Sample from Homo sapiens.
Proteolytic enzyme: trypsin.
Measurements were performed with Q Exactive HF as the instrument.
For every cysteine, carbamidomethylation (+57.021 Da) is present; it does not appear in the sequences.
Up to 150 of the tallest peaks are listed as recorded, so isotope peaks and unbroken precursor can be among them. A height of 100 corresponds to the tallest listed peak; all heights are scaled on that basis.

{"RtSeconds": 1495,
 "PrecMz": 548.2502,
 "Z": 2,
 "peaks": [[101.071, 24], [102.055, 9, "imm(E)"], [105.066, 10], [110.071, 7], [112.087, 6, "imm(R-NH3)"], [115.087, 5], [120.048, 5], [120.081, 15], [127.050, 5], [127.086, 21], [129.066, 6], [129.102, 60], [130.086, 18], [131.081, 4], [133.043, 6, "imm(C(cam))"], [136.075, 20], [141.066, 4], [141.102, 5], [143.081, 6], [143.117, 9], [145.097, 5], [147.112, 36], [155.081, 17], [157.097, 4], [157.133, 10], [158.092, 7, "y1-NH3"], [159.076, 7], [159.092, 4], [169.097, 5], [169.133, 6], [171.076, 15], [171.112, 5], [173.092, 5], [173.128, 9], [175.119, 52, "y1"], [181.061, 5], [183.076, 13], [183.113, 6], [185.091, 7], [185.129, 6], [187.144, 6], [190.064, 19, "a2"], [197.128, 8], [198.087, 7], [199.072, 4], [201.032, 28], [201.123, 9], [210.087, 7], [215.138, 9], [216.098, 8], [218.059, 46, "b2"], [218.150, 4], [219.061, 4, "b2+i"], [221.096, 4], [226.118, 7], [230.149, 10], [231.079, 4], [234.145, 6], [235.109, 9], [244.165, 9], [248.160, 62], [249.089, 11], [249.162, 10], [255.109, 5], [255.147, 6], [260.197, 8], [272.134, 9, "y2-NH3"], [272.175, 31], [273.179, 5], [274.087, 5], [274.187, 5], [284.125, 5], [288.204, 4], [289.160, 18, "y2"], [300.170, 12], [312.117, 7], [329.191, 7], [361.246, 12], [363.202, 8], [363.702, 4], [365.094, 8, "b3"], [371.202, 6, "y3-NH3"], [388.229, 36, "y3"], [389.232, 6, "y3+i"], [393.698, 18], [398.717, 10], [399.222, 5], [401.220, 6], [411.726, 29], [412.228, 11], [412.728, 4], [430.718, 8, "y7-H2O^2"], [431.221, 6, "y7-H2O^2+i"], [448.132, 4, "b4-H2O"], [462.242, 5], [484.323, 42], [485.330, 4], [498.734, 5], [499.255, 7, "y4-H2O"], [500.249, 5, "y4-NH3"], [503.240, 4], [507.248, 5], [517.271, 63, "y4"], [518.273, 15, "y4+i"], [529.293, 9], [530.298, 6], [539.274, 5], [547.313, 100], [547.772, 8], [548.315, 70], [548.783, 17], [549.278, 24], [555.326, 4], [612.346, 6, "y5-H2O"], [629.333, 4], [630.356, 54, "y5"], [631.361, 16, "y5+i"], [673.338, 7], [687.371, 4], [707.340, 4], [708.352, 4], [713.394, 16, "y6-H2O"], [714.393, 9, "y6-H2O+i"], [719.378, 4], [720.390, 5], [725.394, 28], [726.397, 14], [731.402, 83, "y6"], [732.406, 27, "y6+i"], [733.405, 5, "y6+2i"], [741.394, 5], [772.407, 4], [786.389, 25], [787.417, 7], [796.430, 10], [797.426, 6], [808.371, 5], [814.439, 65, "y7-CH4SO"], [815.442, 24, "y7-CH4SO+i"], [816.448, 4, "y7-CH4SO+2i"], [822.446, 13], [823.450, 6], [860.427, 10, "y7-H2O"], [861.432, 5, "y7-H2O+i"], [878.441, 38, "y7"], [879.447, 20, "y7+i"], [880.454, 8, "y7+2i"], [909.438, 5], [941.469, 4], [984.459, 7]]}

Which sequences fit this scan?
GCM[Oxidation]TLEVNR 0.99

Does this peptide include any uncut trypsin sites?
None.

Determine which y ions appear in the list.
y1, y2, y3, y4, y5, y6 and y7.

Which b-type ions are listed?
b2 and b3.

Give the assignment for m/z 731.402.
Ion y6 is the peak at m/z 731.402: the last 6 residues (TLEVNR), charge 1+.